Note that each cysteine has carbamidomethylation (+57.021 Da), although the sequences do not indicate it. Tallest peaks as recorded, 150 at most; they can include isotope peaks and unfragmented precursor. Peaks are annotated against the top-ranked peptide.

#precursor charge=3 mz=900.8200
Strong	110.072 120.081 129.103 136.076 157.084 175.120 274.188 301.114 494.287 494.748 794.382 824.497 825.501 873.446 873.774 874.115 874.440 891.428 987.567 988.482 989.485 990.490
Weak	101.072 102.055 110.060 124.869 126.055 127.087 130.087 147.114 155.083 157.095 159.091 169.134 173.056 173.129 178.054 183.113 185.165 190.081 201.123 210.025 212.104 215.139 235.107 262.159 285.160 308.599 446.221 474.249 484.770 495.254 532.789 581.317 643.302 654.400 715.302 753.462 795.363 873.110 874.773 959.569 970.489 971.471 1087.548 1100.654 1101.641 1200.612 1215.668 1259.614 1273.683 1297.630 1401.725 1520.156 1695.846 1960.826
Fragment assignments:
y1	175.12
y2	274.19
y7	794.38
y8	891.43
y8++	446.22
y9	988.48
y9++	494.75
y10	1087.55
b6	654.40
b7	753.46
b8	824.50
b9	987.57
b9++	494.29
b10	1100.65
b11	1215.67
b13	1401.73
y9-H2O	970.49
y9-NH3	971.47
y16-H2O	1695.85
a9	959.57
internal PG-CO	127.09
internal PG	155.08
internal DG	173.06
internal AY	235.11
internal GQD	301.11
imm Q	101.07
imm E	102.06
imm Y	136.08
y9++ M+1	495.25
b8 M+1	825.50
y9 M+1	989.49
y9 M+2	990.49
Suggested sequence: VVLRGEVAYIDGQ[Deamidated]VLVPPGYGQDVR
Estimated probability: 0.60
Other candidates: VVLRGEVAYIDGQVLVPPGYGQDVR with an M+1 precursor 0.40
Either deamidation, or the instrument picked a heavier isotope.
Protein: Multifunctional protein CAD (CAD, P27708)
Organism: Homo sapiens
Neutral mass: 2699.438 Da

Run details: Taxonomy: Homo sapiens. Experimental condition: material: peripheral blood mononuclear cells; treatment: untreated control; extract: cytoplasmic proteins; method: LC-MS/MS, Q Exactive. Enzyme: trypsin. Fragmented by HCD.